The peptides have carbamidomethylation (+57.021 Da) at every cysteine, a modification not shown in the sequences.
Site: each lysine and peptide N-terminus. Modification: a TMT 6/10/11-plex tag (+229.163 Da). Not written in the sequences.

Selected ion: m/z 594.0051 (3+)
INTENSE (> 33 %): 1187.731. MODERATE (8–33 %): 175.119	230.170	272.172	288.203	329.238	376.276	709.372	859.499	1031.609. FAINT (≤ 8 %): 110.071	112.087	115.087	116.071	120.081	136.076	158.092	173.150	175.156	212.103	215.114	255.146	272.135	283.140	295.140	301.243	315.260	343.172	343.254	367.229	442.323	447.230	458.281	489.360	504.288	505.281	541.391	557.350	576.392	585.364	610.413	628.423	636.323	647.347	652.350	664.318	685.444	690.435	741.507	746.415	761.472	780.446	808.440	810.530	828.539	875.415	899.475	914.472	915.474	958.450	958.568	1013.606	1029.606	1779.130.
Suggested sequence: STSFGVPNANSIK (prob. 90%)
Mods: only the fixed ones; Chemical formula: C73[13C]8H132N18[15N]2O24; Calculated monoisotopic mass: 1778.9932 Da; Explained intensity: 20%; Bonds covered: 9 of 12; Observed mass: 1778.993 Da
Assigned peaks: imm F = 120.081; intact tag = 230.170; y1 = 376.276; y2 = 489.360; b3 = 505.281; y3 = 576.392; b4 = 652.350; y4 = 690.435; b5 = 709.372; y5 = 761.472; a6 = 780.446; b6 = 808.440

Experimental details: Material from Homo sapiens was analysed. Conditions of this sample: material: esophageal biopsy; multiplexed: Barrett's esophagus, paired adjacent normal and non-Barrett's control biopsies. Digestion enzyme: trypsin. Instrument of acquisition: Q Exactive HF-X. These are deconvoluted peaks, so an ion of higher charge, the precursor included, can appear at its 1+ m/z.